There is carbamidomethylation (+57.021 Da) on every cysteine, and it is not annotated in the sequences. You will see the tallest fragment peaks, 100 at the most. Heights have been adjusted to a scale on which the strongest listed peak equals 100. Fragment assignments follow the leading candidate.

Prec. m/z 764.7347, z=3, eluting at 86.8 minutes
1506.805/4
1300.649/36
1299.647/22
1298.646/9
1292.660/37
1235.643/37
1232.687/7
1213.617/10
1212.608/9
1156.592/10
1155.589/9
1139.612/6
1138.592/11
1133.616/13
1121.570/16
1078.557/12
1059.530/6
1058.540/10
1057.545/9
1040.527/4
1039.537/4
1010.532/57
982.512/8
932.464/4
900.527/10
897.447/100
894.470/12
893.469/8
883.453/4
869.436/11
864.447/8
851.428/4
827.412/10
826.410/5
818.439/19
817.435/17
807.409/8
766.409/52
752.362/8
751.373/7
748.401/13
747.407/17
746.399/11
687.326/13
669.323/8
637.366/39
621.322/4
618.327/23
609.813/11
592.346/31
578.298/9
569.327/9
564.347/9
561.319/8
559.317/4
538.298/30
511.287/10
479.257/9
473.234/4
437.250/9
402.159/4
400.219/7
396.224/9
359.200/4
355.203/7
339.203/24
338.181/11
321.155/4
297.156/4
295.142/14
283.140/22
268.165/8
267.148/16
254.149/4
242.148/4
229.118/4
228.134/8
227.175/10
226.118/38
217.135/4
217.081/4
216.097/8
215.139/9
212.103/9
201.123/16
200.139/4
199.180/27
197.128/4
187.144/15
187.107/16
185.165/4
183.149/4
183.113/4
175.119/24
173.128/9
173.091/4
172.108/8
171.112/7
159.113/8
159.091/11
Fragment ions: y1 = 175.119 | y2 = 338.181 | y3 = 437.250 | y4 = 538.298 | y5 = 637.366 | y6 = 766.409 | y7 = 897.447 | y8 = 1010.532 | y9 = 1138.592 | y10 = 1235.643 | y10 2+ = 618.327 | y11 = 1292.660 | y13 = 1506.805 | b2 = 187.107 | b4 = 400.219 | b7 = 687.326 | b11 = 1057.545 | y2-NH3 = 321.155 | y6-H2O = 748.401 | y9-NH3 = 1121.570 | y10-NH3 2+ = 609.813 | b3-H2O = 268.165 | b7-H2O = 669.323 | b9-H2O = 869.436 | b10-H2O = 982.512 | b11-H2O = 1039.537 | b11-NH3 = 1040.527 | a2 = 159.113 | internal-LG = 171.112 | internal-TA = 173.091 | internal-VT-CO = 173.128 | internal-VT-H2O = 183.113 | internal-TL-CO = 187.144 | internal-TL-H2O = 197.128 | internal-VT = 201.123 | internal-TL = 215.139 | internal-NT = 216.097 | internal-PQ = 226.118 | internal-EV = 229.118 | internal-QL = 242.148 | internal-GPQ = 283.140 | internal-PQL = 339.203 | internal-LGPQ = 396.224 | internal-NTAN[+0.9840] = 402.159 | b11 isotope = 1058.540
Interpretation: VSVNTAN[+0.9840]VTLGPQLMEVTVYR
Probability correct: 0.95
Runners-up: -
Modified residues: deamidation on N7
Calculated mass: 2291.1831 Da
Precursor mass error: -0.4 ppm
Taxon: Homo sapiens
Measured neutral mass: 2291.182 Da
Stretches of unproven order: V1-S2, V3-N4, T5-N7, T9-L10

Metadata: The specimen is from Homo sapiens. Recorded for this sample: material: lung tissue; clinical group: adjacent non-malignant lung tissue; method: nanoLC-MS/MS, Q Exactive Plus, data-dependent, label-free. Enzyme used for proteolysis: trypsin. Tandem mass spectra were obtained by HCD.